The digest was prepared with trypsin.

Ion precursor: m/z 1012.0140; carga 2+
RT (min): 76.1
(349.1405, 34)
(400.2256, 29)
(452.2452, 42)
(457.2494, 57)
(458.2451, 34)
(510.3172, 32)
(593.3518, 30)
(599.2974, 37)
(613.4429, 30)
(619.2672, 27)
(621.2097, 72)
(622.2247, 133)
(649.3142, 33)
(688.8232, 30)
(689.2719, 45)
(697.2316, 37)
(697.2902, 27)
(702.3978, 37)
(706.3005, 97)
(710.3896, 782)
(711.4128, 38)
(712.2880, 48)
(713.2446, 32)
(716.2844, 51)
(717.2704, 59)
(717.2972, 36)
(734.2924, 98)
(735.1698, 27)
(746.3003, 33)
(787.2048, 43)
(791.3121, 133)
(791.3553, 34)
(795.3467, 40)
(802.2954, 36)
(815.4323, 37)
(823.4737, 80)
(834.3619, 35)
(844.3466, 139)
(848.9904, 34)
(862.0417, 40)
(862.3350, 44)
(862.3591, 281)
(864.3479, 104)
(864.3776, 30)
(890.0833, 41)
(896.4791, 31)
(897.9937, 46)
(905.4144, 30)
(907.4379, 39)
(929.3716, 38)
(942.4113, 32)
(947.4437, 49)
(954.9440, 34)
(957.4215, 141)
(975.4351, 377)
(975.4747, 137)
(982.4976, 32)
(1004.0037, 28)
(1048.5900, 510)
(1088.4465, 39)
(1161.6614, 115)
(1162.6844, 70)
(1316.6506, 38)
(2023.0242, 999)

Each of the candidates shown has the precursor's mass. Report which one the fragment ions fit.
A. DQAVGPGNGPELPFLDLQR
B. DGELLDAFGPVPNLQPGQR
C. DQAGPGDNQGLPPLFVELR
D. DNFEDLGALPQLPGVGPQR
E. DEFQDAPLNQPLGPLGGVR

D
Ion matches (b and y): 0 for A, 1 for B, 0 for C, 11 for D and 0 for E.

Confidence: 0.99
Assignments: 400.2256 -> y3, 457.2494 -> y4, 710.3896 -> y7, 823.4737 -> y8, 1048.5900 -> y10, 1161.6614 -> y11, 621.2097 -> b5, 734.2924 -> b6, 791.3121 -> b7, 862.3591 -> b8, 975.4351 -> b9, 815.4323 -> y16-NH3++, 716.2844 -> b6-H2O, 717.2704 -> b6-NH3, 844.3466 -> b8-H2O, 957.4215 -> b9-H2O, 706.3005 -> a6, 834.3619 -> a8, 947.4437 -> a9